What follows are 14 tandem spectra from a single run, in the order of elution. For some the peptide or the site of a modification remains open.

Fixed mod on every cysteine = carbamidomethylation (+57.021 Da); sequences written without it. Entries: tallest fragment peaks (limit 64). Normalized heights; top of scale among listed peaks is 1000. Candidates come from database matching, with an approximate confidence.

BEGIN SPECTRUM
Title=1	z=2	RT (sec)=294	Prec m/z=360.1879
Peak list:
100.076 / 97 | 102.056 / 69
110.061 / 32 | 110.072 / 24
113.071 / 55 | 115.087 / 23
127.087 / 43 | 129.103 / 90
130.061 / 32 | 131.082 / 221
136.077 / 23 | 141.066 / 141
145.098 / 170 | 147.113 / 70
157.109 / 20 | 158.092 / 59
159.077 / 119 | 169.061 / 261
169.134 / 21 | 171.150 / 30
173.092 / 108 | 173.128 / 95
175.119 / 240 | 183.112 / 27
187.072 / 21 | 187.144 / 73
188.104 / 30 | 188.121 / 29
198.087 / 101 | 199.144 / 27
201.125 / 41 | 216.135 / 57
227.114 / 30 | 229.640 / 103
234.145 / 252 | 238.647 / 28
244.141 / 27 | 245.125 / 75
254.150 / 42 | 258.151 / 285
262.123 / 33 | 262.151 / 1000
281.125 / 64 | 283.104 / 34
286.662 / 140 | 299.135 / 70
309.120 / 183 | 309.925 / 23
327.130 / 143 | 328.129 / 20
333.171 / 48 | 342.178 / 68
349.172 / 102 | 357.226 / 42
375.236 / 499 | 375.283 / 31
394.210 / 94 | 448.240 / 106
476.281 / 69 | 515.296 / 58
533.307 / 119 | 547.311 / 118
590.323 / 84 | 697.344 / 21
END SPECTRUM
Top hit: EGGTLSR
Est. probability: 99%
Modifications: none
Precursor mass error: +0.4 ppm
Annotation: 175.119 y1, 262.151 y2, 375.236 y3, 476.281 y4, 238.647 y4²⁺, 533.307 y5, 590.323 y6, 187.072 b2, 157.109 y1-H2O, 158.092 y1-NH3, 244.141 y2-H2O, 245.125 y2-NH3, 357.226 y3-H2O, 229.640 y4-H2O²⁺, 515.296 y5-H2O, 258.151 y5-H2O²⁺, 286.662 y6-H2O²⁺, 169.061 b2-H2O, 327.130 b4-H2O, 102.056 a1, 159.077 a2, 173.128 int LS-CO, 183.112 int LS-H2O, 201.125 int LS

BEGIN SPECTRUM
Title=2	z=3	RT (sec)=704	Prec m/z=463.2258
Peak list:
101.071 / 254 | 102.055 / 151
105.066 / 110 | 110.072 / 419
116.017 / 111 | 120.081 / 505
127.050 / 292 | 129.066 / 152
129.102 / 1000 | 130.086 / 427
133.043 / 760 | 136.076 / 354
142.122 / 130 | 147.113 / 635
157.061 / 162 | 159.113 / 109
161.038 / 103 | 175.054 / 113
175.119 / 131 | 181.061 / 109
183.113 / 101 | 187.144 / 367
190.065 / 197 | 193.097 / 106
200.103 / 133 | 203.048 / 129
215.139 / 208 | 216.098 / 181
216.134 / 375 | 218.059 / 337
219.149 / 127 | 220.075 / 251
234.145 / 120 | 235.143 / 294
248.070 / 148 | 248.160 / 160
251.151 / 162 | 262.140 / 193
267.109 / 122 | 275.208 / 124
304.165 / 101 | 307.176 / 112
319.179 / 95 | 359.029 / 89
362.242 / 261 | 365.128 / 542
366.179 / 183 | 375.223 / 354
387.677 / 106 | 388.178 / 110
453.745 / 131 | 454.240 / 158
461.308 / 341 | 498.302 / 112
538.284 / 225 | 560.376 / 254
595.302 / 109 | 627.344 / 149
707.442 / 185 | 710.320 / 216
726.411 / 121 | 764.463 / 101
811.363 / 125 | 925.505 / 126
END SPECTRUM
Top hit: CSSQAQVEHITK
Est. probability: 99%
Modifications: only the fixed ones
Precursor mass error: -0.4 ppm
Annotation: 147.113 y1, 248.160 y2, 498.302 y4, 627.344 y5, 726.411 y6, 925.505 y8, 248.070 b2, 129.102 y1-H2O, 130.086 y1-NH3, 133.043 a1, 220.075 a2, 366.179 int VEH, 101.071 Q immonium, 102.055 E immonium, 110.072 H immonium
Probable second peptide in the scan: CGFVVSKK/2 at m/z 462.75, with 218.059 b2, 275.208 y2, 362.242 y3, 365.128 b3, 461.308 y4, 560.376 y5, 707.442 y6, 764.463 y7

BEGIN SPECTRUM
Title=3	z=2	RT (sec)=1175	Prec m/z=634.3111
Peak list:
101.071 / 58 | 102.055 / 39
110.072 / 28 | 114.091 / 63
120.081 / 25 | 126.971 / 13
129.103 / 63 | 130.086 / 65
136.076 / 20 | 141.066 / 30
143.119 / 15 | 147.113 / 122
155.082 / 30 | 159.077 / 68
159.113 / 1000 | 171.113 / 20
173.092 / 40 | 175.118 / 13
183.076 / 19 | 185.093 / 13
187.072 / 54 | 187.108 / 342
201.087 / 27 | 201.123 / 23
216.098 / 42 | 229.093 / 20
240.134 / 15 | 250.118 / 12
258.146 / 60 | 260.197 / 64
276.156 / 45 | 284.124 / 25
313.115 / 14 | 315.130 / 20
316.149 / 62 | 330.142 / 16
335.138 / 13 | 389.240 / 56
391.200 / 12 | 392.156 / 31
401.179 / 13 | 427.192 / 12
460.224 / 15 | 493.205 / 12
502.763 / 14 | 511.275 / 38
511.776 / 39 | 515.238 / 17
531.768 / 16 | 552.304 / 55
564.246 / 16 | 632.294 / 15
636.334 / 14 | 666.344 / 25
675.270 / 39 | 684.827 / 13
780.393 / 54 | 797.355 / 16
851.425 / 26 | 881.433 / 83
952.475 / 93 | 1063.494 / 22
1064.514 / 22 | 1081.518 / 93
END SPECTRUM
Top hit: SVEATNNYLEK
Est. probability: 99%
Modifications: none
Precursor mass error: -1.2 ppm
Annotation: 147.113 y1, 276.156 y2, 389.240 y3, 552.304 y4, 666.344 y5, 780.393 y6, 881.433 y7, 952.475 y8, 1081.518 y9, 187.108 b2, 316.149 b3, 129.103 y1-H2O, 130.086 y1-NH3, 258.146 y2-H2O, 159.113 a2, 155.082 int AT-H2O, 173.092 int AT, 183.076 int EA-H2O, 201.087 int EA, 216.098 int TN, 229.093 int NN, 330.142 int TNN, 391.200 int NYL, 392.156 int NNY, 401.179 int ATNN, 493.205 int TNNY, 102.055 E immonium, 136.076 Y immonium

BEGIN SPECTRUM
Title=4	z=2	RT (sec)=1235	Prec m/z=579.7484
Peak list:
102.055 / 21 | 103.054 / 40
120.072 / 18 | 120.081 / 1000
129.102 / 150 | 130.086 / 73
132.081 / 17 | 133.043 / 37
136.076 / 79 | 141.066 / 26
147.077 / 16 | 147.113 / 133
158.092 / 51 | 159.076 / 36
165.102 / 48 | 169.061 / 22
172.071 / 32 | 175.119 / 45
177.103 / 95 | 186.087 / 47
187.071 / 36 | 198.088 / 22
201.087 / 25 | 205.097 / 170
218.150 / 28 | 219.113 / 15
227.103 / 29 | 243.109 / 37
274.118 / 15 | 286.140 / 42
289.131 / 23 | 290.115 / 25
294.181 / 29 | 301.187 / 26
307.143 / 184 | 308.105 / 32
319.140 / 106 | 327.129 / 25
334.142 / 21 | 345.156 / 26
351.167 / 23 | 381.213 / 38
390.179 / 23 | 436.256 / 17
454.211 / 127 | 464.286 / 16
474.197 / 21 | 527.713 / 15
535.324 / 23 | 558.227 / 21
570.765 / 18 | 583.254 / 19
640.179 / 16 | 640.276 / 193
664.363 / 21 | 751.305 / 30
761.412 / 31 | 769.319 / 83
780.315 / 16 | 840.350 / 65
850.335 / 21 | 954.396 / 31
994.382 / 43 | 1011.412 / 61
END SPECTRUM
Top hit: FGNAEGEFCK
Est. probability: 99%
Modifications: only the fixed ones
Precursor mass error: +0.9 ppm
Annotation: 147.113 y1, 307.143 y2, 454.211 y3, 583.254 y4, 640.276 y5, 769.319 y6, 840.350 y7, 954.396 y8, 1011.412 y9, 205.097 b2, 319.140 b3, 390.179 b4, 129.102 y1-H2O, 130.086 y1-NH3, 289.131 y2-H2O, 290.115 y2-NH3, 751.305 y6-H2O, 558.227 b6-H2O, 177.103 a2, 158.092 int NA-CO, 159.076 int EG-CO, 169.061 int EG-H2O, 172.071 int GN, 186.087 int NA, 187.071 int EG, 201.087 int AE, 243.109 int GNA, 308.105 int FC, 334.142 int GEF, 102.055 E immonium, 120.081 F immonium, 133.043 C(cam) immonium

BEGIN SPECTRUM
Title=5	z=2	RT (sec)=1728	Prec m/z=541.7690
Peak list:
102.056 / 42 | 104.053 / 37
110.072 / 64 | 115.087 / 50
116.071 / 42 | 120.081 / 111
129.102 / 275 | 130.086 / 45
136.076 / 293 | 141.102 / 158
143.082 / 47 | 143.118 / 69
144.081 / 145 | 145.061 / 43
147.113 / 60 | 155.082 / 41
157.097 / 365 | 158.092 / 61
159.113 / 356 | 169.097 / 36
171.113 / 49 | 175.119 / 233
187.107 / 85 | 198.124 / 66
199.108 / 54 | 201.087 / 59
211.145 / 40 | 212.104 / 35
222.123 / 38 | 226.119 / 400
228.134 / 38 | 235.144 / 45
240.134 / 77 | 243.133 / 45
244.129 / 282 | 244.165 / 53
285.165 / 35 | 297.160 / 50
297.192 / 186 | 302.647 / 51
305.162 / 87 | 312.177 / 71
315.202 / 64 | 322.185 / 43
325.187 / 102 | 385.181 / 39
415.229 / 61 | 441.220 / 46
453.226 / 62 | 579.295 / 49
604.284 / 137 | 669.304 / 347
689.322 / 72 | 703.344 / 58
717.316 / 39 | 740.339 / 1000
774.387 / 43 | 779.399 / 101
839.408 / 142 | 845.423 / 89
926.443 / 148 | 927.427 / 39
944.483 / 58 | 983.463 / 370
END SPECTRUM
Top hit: VGSVAESMFR
Est. probability: 99%
Modifications: none
Precursor mass error: +0.8 ppm
Protein: Uncharacterized protein (LOC106570873, A0ABM3CXL7)
Location: 1728-1737
Taxon: Salmo salar
Annotation: 175.119 y1, 322.185 y2, 453.226 y3, 669.304 y5, 740.339 y6, 839.408 y7, 926.443 y8, 983.463 y9, 157.097 b2, 244.129 b3, 158.092 y1-NH3, 305.162 y2-NH3, 226.119 b3-H2O, 325.187 b4-H2O, 129.102 a2, 143.118 int VA-CO, 145.061 int GS, 159.113 int SV-CO, 169.097 int SV-H2O, 171.113 int VA, 187.107 int SV, 201.087 int AE, 102.056 E immonium, 104.053 M immonium, 120.081 F immonium

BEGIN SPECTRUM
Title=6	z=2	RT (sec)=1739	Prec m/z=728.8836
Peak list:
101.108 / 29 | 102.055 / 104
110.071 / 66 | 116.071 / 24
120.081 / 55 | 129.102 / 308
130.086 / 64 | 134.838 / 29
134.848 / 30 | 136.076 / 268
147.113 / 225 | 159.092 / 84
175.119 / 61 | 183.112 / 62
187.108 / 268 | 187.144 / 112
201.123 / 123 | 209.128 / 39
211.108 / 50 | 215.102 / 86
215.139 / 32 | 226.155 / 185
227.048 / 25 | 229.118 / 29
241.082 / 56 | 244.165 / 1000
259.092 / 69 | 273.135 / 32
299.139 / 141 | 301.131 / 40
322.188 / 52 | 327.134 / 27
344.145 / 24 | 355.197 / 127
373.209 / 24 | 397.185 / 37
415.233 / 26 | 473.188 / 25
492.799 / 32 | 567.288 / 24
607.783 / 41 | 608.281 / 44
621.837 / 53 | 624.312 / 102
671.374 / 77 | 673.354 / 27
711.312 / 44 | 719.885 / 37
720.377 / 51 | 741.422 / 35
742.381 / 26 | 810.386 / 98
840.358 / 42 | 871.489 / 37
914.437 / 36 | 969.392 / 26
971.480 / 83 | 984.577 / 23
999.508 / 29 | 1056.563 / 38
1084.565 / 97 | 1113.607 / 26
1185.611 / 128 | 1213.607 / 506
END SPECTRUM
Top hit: DVEELRTQLEPK
Est. probability: 99%
Modifications: none
Precursor mass error: -2.9 ppm
Annotation: 147.113 y1, 244.165 y2, 373.209 y3, 984.577 y8, 492.799 y8²⁺, 621.837 y10²⁺, 671.374 y11²⁺, 215.102 b2, 344.145 b3, 473.188 b4, 742.381 b6, 971.480 b8, 1084.565 b9, 1213.607 b10, 129.102 y1-H2O, 130.086 y1-NH3, 226.155 y2-H2O, 355.197 y3-H2O, 187.108 a2, 1056.563 a9, 1185.611 a10, 719.885 parent-H2O²⁺, 720.377 parent-NH3²⁺, 201.123 int VE-CO, 211.108 int VE-H2O, 229.118 int VE, 241.082 int EE-H2O, 259.092 int EE, 101.108 K immonium, 102.055 E immonium

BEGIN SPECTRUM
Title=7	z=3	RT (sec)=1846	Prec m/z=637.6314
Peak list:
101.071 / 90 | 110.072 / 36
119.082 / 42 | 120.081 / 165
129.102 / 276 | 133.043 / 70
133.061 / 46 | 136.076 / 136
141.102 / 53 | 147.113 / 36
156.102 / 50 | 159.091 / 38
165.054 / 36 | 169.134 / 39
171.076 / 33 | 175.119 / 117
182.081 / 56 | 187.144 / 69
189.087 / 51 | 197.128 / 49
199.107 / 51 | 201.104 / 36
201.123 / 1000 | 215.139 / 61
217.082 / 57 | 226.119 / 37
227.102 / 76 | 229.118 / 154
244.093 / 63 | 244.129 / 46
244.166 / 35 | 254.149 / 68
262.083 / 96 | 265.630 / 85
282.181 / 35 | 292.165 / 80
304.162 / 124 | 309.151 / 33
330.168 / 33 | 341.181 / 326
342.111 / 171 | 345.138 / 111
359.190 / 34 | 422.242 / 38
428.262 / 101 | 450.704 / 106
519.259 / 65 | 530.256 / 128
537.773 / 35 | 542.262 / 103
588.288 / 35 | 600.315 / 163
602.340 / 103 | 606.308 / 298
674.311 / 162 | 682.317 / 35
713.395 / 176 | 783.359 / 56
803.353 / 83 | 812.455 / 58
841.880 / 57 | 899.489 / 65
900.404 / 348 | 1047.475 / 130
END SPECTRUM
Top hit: DITDQYKFPEGSPEER
Est. probability: 99%
Modifications: none
Precursor mass error: +1.6 ppm
Annotation: 175.119 y1, 304.162 y2, 530.256 y4, 265.630 y4²⁺, 309.151 y5²⁺, 674.311 y6, 803.353 y7, 900.404 y8, 450.704 y8²⁺, 1047.475 y9, 588.288 y10²⁺, 841.880 y14²⁺, 229.118 b2, 330.168 b3, 682.317 b12-H2O²⁺, 201.123 a2, 187.144 int IT-CO, 189.087 int TD-CO, 197.128 int IT-H2O, 199.107 int PE-CO, 215.139 int IT, 217.082 int TD, 227.102 int PE, 244.093 int DQ, 292.165 int YK, 345.138 int TDQ, 101.071 Q immonium, 120.081 F immonium, 136.076 Y immonium

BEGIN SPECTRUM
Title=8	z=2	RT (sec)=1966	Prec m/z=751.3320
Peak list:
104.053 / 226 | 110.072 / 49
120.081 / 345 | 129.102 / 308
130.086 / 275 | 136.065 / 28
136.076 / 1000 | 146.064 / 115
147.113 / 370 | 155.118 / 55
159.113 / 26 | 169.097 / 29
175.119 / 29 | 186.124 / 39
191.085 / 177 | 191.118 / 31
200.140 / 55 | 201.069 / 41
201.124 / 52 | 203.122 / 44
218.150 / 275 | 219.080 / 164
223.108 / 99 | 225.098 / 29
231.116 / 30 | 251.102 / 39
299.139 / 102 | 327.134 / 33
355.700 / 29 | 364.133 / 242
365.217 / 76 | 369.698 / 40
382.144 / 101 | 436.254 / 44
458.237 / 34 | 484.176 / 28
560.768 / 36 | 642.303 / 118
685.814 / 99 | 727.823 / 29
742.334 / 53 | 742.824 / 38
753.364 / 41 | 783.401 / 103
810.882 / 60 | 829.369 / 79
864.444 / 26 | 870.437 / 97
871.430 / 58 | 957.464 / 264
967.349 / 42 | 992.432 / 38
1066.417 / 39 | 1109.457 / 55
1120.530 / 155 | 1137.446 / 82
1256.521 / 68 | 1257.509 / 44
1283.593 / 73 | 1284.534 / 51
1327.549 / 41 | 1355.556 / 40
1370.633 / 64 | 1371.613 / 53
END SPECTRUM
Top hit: no confident match

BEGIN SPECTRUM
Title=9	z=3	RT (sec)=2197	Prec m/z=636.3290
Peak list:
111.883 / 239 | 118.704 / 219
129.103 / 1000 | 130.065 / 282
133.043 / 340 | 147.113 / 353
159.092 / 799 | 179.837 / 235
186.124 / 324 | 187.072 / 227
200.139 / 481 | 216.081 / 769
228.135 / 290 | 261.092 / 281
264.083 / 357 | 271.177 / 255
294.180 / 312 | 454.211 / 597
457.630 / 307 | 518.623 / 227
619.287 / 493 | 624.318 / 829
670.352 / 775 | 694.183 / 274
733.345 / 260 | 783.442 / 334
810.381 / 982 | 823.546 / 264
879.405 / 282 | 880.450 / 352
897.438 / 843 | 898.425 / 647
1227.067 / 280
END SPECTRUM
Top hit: KAAINDGINLSGEGLCFK
Est. probability: 99%
Modifications: only the fixed ones
Precursor mass error: +1.7 ppm
Annotation: 147.113 y1, 294.180 y2, 454.211 y3, 624.318 y5, 810.381 y7, 200.139 b2, 271.177 b3, 670.352 b7, 783.442 b8, 129.103 y1-H2O, 879.405 y8-H2O, 880.450 b9-NH3, 133.043 C(cam) immonium

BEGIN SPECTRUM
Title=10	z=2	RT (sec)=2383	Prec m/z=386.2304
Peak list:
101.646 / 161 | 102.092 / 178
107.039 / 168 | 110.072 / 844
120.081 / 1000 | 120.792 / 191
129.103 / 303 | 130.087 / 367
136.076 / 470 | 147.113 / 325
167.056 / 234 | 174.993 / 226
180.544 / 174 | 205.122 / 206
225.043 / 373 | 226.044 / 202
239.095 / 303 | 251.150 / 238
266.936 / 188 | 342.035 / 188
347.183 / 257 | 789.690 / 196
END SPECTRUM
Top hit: unassigned

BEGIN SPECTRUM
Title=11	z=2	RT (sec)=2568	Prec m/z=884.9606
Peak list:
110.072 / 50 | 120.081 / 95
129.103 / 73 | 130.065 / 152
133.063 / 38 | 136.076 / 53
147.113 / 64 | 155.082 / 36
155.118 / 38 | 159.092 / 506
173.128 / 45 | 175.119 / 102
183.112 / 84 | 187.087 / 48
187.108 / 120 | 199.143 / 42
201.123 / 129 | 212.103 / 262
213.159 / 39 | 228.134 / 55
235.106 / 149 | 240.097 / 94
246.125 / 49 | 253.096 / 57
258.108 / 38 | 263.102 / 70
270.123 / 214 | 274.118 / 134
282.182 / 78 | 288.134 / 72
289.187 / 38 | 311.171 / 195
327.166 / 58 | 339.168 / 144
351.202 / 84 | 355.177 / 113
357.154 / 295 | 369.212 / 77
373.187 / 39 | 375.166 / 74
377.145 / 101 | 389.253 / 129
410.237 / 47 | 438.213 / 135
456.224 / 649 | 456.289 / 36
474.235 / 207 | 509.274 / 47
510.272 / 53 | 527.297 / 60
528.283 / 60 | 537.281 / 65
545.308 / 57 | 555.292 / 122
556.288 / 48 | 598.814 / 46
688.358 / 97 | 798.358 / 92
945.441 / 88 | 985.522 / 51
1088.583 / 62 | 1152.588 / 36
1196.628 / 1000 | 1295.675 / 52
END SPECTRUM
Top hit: VSWTVPNVPTPSDITR
Est. probability: 99%
Modifications: none
Precursor mass error: -5.0 ppm
Annotation: 175.119 y1, 389.253 y3, 688.358 y6, 985.522 y9, 1196.628 y11, 598.814 y11²⁺, 1295.675 y12, 187.108 b2, 373.187 b3, 474.235 b4, 355.177 b3-H2O, 456.224 b4-H2O, 555.292 b5-H2O, 173.128 int TV-CO, 183.112 int TV-H2O, 201.123 int TV, 212.103 int PN, 246.125 int SW-CO, 270.123 int WT-H2O, 274.118 int SW, 288.134 int WT, 311.171 int VPN, 357.154 int SWT-H2O, 375.166 int SWT, 410.237 int VPNV, 509.274 int PNVPT, 159.092 W immonium

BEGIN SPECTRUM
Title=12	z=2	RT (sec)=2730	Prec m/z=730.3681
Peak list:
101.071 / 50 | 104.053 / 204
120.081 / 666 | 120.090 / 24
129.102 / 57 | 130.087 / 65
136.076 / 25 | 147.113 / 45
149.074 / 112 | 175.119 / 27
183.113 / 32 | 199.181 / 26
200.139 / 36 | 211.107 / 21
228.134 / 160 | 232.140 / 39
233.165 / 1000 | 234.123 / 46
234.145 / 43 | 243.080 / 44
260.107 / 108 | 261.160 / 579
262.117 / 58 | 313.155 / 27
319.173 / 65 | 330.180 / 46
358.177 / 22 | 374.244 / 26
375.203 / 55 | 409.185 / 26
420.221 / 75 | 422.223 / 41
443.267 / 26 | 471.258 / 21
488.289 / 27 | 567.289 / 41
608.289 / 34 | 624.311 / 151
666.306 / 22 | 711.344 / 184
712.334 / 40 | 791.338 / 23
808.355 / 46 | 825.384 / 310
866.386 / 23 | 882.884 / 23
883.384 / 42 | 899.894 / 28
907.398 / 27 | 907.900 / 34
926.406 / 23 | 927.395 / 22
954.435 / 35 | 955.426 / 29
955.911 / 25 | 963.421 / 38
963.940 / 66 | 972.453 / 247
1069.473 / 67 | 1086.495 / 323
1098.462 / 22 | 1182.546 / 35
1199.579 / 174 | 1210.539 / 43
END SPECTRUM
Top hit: unidentified

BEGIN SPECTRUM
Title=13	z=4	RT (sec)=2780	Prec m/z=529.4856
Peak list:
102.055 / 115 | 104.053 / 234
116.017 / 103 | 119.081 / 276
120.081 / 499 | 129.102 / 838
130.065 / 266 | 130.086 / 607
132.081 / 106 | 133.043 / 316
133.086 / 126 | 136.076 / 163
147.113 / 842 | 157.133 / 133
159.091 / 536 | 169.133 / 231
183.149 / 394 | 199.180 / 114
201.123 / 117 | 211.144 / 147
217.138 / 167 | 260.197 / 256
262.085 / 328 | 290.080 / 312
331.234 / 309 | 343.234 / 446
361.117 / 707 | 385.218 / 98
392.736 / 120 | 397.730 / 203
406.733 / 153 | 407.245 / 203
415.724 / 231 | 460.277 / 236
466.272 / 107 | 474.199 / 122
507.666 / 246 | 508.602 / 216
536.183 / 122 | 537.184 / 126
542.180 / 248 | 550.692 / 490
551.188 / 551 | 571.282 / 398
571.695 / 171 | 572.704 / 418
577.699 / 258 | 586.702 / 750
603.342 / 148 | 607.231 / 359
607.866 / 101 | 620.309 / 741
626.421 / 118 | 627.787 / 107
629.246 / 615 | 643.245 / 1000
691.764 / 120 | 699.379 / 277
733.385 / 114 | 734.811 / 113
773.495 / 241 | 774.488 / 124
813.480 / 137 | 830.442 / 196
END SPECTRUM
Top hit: unidentified
Several fragments fit a peptide of similar m/z: RLDADKIFGLLPVK/3 at m/z 528.99, with 147.113 y1, 343.234 y3, 385.218 b3, 571.282 b5, 626.421 y6, 699.379 b6, 773.495 y7

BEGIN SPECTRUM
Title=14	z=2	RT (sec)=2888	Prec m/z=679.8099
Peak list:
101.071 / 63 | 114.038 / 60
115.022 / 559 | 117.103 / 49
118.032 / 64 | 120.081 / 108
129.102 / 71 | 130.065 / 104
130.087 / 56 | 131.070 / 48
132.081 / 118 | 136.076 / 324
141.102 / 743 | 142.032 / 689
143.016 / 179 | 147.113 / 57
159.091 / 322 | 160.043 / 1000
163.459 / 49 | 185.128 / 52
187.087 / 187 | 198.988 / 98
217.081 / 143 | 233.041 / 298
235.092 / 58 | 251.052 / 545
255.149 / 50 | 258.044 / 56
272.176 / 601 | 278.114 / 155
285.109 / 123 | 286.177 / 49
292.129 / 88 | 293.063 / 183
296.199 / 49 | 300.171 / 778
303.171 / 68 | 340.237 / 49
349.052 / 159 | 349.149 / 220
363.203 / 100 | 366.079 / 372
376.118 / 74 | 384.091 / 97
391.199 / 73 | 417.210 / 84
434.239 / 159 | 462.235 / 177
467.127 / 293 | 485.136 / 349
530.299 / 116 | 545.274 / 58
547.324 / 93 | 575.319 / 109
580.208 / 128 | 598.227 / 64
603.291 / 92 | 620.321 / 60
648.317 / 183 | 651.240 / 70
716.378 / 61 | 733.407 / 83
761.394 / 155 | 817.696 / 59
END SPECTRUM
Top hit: no reliable match

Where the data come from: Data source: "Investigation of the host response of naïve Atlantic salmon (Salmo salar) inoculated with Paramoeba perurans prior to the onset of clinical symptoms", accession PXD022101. Material from Salmo salar was analysed. Naive Atlantic salmon were challenged with the amoeba Paramoeba perurans, the cause of amoebic gill disease, and gill and serum were sampled from unchallenged controls and at 2, 3, 4, 7, 9, 11 and 14 days post-inoculation (four fish per timepoint). Label-free proteomics compared each timepoint with naive controls to characterise the early host immune response. This deposit holds serum runs only. The sample: material: blood serum. The digest was prepared with trypsin. Instrument: Q Exactive, HCD.